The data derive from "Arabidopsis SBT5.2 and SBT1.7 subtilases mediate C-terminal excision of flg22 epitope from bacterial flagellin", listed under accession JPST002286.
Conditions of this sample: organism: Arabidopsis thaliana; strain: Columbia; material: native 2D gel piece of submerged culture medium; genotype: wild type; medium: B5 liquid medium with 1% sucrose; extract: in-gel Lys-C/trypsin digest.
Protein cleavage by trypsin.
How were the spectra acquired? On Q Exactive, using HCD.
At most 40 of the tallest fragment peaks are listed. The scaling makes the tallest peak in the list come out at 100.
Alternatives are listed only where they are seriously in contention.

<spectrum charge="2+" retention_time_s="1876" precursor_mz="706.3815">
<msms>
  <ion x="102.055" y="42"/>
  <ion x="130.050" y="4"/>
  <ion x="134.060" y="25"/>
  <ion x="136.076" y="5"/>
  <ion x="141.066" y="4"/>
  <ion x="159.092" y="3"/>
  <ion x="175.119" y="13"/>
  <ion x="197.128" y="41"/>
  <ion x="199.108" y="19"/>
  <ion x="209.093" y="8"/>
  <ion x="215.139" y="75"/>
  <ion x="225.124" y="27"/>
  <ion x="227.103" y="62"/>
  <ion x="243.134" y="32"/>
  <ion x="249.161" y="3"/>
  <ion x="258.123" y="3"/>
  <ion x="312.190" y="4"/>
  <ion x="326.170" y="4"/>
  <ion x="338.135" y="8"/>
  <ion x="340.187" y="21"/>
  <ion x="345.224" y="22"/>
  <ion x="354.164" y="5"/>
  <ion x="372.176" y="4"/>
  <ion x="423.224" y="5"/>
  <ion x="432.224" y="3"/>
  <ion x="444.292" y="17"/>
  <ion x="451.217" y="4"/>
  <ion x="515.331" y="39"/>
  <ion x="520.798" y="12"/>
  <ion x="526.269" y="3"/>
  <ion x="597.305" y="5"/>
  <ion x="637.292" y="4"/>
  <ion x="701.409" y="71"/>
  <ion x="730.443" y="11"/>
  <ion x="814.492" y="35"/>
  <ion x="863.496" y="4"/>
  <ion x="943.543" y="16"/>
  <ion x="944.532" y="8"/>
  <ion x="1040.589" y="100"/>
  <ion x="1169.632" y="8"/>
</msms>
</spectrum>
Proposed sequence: ELEPEIWAVGLR
Confidence: 99%
Other candidates: none close
Mods: none
Matched intensity: 83%
Cleavages seen: 9 of 11
Neutral mass: 1410.748 Da
Identified fragments: y1 at 175.119, y3 at 345.224, y4 at 444.292, y5 at 515.331, y6 at 701.409, y7 at 814.492, y8 at 943.543, y9 at 1040.589, y9 2+ at 520.798, y10 at 1169.632, b2 at 243.134, b3 at 372.176, b2-H2O at 225.124, b3-H2O at 354.164, b4-H2O at 451.217, a1 at 102.055, a2 at 215.139, EP-CO internal at 199.108, EP-H2O internal at 209.093, EP internal at 227.103, WA internal at 258.123, LEP internal at 340.187, PEIW internal at 526.269, PEIWA internal at 597.305, immonium W at 159.092